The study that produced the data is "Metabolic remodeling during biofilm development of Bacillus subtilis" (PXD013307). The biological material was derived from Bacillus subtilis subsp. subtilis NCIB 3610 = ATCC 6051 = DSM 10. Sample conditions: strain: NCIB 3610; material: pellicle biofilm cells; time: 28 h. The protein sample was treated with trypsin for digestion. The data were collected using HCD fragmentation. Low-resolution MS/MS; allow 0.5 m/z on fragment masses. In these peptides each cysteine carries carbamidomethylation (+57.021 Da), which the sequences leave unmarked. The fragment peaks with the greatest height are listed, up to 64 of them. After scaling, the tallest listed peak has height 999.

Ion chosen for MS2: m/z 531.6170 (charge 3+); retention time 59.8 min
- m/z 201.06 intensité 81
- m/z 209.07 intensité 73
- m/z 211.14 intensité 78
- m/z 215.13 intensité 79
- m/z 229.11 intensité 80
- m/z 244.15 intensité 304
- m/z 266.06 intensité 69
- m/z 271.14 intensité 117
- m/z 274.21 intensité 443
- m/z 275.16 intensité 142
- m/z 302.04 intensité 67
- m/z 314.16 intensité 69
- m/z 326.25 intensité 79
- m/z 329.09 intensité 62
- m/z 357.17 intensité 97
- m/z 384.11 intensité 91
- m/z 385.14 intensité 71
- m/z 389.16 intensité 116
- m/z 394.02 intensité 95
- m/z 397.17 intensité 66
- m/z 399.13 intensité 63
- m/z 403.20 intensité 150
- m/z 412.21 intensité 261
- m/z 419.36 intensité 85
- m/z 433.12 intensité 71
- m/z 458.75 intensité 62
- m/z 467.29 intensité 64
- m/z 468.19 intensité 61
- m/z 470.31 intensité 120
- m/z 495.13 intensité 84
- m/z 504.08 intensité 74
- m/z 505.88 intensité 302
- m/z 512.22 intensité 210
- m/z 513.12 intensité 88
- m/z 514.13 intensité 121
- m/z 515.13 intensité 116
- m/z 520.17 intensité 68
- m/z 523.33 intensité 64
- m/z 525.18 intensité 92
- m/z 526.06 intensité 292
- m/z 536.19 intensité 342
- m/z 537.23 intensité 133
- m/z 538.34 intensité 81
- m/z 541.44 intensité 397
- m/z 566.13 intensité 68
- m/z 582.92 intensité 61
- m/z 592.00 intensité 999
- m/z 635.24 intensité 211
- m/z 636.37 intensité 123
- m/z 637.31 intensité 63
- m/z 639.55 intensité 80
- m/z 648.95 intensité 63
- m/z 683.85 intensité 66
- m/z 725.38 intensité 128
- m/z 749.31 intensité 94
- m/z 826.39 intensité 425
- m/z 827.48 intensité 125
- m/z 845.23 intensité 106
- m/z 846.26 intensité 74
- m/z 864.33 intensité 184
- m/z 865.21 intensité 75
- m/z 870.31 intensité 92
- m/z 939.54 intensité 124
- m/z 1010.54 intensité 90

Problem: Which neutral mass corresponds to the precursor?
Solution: Neutral mass: 1591.829 Da; formula: (m/z − 1.00728) × 3.

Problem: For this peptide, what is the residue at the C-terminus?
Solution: Arginine (R)

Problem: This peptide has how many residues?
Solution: Residue count: 14.

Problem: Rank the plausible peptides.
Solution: YGIPIDADLVFDVR
Match probability: 99%

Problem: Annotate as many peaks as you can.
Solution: 274.21 (y2); 389.16 (y3); 536.19 (y4); 635.24 (y5); 525.18 (y9 2+); 845.23 (b8); 458.75 (y8-H2O 2+); 520.17 (b10-H2O 2+); 403.20 (a4); 537.23 (y4 13C); 846.26 (b8 13C)